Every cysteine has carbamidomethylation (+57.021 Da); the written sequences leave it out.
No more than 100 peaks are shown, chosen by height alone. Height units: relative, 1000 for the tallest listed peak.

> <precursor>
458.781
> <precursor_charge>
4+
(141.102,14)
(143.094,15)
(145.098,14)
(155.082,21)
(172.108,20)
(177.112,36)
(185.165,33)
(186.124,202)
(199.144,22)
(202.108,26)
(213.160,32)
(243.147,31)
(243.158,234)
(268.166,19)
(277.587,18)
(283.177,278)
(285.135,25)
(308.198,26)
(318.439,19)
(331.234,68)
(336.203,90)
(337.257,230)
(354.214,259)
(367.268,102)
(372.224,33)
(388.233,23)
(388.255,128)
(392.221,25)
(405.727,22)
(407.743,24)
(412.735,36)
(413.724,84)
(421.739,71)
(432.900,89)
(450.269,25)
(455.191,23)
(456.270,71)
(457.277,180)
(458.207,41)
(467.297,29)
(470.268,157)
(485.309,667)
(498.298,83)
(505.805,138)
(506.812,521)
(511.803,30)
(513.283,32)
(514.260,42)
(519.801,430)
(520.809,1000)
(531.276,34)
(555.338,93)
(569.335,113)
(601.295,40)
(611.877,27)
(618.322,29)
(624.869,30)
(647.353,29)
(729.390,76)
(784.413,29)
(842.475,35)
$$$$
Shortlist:
1) LERDSKIVVPPLPGKAL, firm
Mods: none; Backbone bonds with an ion: 9 of 16; Protein: Sorting nexin-12 (Snx12, O70493); Taxon: Mus musculus; Neutral mass: 1831.095 Da
Annotated peaks: b9++ (520.81); y5 (485.31); int. PGK (283.18); int. PGKA (354.21); y5++ (243.16); int. GK (186.12); y4 (388.26); b10++ (569.34); b6 (729.39); b7++ (421.74); y3 (331.23); b4 (514.26); b5 (601.30); b7-H2O++ (412.74); b7 (842.48); int. IV-CO (185.17); int. IV (213.16); b9-H2O++ (511.80); int. PPL (308.20); int. VV (199.14); int. PG (155.08); int. LPG (268.17)

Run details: Protease treatment was omitted before the peptides were measured. Data were collected on Q Exactive.